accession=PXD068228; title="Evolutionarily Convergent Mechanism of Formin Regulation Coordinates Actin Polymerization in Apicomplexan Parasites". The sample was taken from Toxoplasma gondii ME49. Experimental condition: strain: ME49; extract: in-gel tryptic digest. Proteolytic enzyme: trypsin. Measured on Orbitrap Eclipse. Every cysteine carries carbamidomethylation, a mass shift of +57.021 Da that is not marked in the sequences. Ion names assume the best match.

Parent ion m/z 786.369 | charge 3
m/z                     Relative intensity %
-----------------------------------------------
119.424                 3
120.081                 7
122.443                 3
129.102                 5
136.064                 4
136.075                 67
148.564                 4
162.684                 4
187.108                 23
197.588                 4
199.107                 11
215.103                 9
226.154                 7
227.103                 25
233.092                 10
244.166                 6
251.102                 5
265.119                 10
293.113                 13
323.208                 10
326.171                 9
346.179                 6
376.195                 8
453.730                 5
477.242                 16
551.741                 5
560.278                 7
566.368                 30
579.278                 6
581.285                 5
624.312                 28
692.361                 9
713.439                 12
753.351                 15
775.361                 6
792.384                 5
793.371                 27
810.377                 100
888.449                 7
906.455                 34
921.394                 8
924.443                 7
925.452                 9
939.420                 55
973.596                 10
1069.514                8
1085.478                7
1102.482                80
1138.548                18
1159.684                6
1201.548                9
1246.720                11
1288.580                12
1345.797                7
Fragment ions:
  376.20 y3 +NSR
  477.24 y4 +T
  624.31 y5 +F
  753.35 y6 +E
  810.38 y7 +G
  939.42 y8 +E
  1102.48 y9 +Y
  551.74 y9²⁺
  1201.55 y10 +V
  1288.58 y11 +S
  215.10 b2 +DV
  793.37 b7
  906.46 b8 +I
  453.73 b8²⁺
  1069.51 b9 +Y
  921.39 y8-H2O
  775.36 b7-H2O
  888.45 b8-H2O
  1138.55 b10-H2O
  187.11 a2
  233.09 internal YS-H2O
  251.10 internal YS
  265.12 internal YE-CO
  293.11 internal YE
  120.08 imm F
  136.08 imm Y
Plausible peptides:
1. DVSKDTFIYSVYEGEFTNSR (prob. 99%)
PTMs: none
Calculated monoisotopic mass: 2356.0859 Da
Intensity explained: 72%
Taxon: Toxoplasma gondii